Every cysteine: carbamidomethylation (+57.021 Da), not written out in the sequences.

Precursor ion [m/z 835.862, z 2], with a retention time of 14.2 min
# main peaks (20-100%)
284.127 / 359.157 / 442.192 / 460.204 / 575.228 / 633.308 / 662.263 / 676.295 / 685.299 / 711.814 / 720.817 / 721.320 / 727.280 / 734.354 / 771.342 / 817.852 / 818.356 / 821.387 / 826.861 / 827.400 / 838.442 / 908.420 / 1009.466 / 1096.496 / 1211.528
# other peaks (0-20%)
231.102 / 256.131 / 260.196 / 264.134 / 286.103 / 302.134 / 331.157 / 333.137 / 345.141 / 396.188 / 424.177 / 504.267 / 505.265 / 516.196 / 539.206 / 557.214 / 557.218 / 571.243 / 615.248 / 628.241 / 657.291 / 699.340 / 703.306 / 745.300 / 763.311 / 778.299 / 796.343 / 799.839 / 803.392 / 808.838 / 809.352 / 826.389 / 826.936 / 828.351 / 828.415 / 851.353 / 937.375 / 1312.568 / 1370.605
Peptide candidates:
- ETAGTDSTSSTEEDLK (0.99)
Elemental formula: C65H107N17O34 | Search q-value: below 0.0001 | Measured neutral mass: 1669.709 Da | Order not fixed by the main ion series: E13-D14, L15-K16
Explained peaks: 260.196: y2 | 504.267: y4 | 633.308: y5 | 734.354: y6 | 821.387: y7 | 908.420: y8 | 1009.466: y9 | 1096.496: y10 | 1211.528: y11 | 1312.568: y12 | 685.299: y13(2+) | 720.817: y14(2+) | 771.342: y15(2+) | 302.134: b3 | 359.157: b4 | 460.204: b5 | 575.228: b6 | 662.263: b7 | 763.311: b8 | 937.375: b10 | 676.295: y13-18(2+) | 711.814: y14-18(2+) | 284.127: b3-18 | 442.192: b5-18 | 557.218: b6-18 | 745.300: b8-18 | 826.861: parent-18(2+) | 345.141: internal AGTD | 721.320: y14(2+) isotope

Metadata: The material is from Flavobacterium sp. F52. Sample conditions: strain: DSM2064 (UW101); material: whole cells; medium: minimal A medium with glucose. Digested with trypsin. Instrument: Orbitrap Fusion.